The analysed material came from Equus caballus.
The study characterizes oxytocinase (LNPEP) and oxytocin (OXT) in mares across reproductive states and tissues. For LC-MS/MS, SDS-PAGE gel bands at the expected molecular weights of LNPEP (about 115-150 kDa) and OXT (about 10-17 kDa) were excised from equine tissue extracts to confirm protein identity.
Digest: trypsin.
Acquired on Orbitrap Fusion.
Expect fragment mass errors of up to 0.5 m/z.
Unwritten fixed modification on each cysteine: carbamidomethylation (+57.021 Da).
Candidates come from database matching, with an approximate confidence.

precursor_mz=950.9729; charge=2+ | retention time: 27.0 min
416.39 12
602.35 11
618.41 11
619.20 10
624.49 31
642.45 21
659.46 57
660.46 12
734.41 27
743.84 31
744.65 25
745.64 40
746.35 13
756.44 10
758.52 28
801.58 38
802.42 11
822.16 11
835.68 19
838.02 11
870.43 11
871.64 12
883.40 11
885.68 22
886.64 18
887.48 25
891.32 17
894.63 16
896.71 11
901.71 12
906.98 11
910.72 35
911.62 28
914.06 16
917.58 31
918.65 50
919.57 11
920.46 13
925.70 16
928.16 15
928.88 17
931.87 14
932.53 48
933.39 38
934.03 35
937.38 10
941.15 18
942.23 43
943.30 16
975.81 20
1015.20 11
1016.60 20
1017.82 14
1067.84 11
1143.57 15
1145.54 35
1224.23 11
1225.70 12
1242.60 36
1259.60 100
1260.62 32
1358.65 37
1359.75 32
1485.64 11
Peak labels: 416.39 [y4], 602.35 [y6], 659.46 [y7], 758.52 [y8], 887.48 [y9], 1016.60 [y10], 1145.54 [y11], 1259.60 [y12], 1358.65 [y13], 801.58 [y15^2+], 894.63 [y16^2+], 642.45 [b5], 756.44 [b6], 1143.57 [b9], 1242.60 [b10], 1485.64 [b13], 870.43 [y9-NH3], 743.84 [y14^2+ or b13^2+], 942.23 [precursor-H2O^2+], 660.46 [y7 M+1], 1260.62 [y12 M+1], 1359.75 [y13 M+1]
What it could be:
1) LWDKVNEEEVGGEALGR - 0.99
Mods: none
Explained intensity: 44%
Bonds covered: 11 of 16
From protein: Hemoglobin subunit beta (HBB, P02062)
Protein positions: 14-30
Precursor neutral mass: 1899.931 Da
Specificity: one end was not made by the enzyme